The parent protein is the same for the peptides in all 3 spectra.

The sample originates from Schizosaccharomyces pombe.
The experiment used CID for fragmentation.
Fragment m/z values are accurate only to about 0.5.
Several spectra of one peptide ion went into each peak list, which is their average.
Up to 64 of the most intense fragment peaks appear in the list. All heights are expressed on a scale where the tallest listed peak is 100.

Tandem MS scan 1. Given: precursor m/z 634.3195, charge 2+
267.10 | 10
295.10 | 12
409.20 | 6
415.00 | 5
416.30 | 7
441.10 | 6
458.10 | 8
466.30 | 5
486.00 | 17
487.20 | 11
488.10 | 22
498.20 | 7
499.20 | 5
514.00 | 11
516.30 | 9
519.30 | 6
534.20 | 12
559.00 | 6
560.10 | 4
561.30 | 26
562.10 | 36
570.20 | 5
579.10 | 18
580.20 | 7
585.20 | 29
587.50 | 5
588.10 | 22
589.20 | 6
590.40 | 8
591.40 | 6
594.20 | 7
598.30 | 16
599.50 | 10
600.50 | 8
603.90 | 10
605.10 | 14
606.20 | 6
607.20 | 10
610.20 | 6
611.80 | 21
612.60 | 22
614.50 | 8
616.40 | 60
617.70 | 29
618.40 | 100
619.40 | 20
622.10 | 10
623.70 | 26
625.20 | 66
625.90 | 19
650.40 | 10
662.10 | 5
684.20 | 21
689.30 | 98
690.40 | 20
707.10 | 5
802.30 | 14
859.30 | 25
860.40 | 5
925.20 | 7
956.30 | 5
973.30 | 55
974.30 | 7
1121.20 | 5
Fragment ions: 618.40 = y6; 689.30 = y7; 625.20 = p-H2O^2+; 973.30 = y10; 562.10 = b5-NH3; 561.30 = y5 or b5-H2O; 859.30 = y9; 619.40 = y6 isotope; 690.40 = y7 isotope; 579.10 = b5; 802.30 = y8; 295.10 = b2; 267.10 = a2; 650.40 = b6; 974.30 = y10 isotope; 580.20 = b5 isotope; 409.20 = b3; 956.30 = y10-NH3; 707.10 = b7; 860.40 = y9 isotope
Peptide: FFNGLAGPETSK
Estimated confidence: almost certain
Not ruled out: none

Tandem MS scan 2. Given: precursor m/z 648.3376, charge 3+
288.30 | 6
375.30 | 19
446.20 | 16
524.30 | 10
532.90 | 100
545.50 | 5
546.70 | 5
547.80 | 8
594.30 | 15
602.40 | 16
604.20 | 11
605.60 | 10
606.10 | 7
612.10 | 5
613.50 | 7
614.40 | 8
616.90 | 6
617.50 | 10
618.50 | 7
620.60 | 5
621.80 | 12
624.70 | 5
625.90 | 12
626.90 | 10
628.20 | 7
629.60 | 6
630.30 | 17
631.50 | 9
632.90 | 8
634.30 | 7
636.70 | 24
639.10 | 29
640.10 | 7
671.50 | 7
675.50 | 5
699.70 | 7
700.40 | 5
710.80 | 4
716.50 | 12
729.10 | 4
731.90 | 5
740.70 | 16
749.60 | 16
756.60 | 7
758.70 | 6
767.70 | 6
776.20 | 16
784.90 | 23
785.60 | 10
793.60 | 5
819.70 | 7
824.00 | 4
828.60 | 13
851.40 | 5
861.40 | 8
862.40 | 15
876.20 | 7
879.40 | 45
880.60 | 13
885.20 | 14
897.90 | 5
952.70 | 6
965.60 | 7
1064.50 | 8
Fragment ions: 532.90 = b10^2+; 879.40 = y8; 784.90 = b15^2+; 375.30 = y3; 446.20 = y4; 602.40 = y6; 749.60 = b14^2+; 594.30 = b5; 862.40 = y8-NH3; 885.20 = b17^2+; 880.60 = y8 isotope; 828.60 = b16^2+; 716.50 = y7; 605.60 = b11-H2O^2+; 614.40 = b11^2+; 861.40 = y8-H2O; 1064.50 = b10; 965.60 = b9; 671.50 = b12^2+; 288.30 = y2; 675.50 = y13^2+; 545.50 = y5; 851.40 = b8; 731.90 = y14^2+
Peptide: HDDLLSLGNVYNGVASLR
Estimated confidence: almost certain
Not ruled out: none

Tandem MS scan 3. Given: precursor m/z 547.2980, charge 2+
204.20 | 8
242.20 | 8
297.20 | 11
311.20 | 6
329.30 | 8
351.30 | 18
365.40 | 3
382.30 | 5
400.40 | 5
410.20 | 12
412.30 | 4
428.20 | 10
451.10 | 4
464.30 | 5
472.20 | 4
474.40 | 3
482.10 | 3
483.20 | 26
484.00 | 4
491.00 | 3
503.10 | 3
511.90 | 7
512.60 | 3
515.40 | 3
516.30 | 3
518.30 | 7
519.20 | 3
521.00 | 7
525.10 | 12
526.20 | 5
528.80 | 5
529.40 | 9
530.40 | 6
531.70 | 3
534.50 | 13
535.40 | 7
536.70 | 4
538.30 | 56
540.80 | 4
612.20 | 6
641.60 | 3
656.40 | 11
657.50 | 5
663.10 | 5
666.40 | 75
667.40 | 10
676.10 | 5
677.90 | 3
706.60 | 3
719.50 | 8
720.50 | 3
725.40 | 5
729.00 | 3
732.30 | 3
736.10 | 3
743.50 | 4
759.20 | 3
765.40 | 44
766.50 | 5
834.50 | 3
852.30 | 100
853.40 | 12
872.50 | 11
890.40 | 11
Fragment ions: 852.30 = y8; 666.40 = y6; 538.30 = p-H2O^2+; 765.40 = y7; 483.20 = y9^2+; 351.30 = y3; 410.20 = b5-H2O; 853.40 = y8 isotope; 890.40 = b9; 872.50 = b9-H2O; 428.20 = b5; 667.40 = y6 isotope; 242.20 = b3; 204.20 = y2; 329.30 = b4; 311.20 = b4-H2O; 464.30 = y4; 766.50 = y7 isotope; 725.40 = b8-H2O; 743.50 = b8; 834.50 = y8-H2O
Peptide: AGISVDSLFGK
Estimated confidence: almost certain
Not ruled out: none

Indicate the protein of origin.
Uncharacterized protein C14G10.04 (SPCC14G10.04, O74417).

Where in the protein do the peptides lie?
HDDLLSLGNVYNGVASLR (96-113), AGISVDSLFGK (228-238), FFNGLAGPETSK (288-299).

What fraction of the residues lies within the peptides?
8% (41 of 497 residues).